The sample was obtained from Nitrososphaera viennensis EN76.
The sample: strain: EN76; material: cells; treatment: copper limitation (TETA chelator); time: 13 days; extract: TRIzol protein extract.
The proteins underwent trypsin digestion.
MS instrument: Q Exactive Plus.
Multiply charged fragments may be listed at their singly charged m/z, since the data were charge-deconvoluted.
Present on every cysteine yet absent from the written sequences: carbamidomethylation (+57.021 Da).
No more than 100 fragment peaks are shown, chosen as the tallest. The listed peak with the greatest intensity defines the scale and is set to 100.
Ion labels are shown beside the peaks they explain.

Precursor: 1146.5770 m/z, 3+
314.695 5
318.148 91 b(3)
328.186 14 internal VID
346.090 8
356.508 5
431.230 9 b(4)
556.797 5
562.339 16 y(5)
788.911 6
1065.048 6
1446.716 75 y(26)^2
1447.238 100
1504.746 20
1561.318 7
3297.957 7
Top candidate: SMVIDPFGTVLLDMGQREGMEIVELDMGKVK (prob. 60%); alternatively something unlisted (prob. 40%)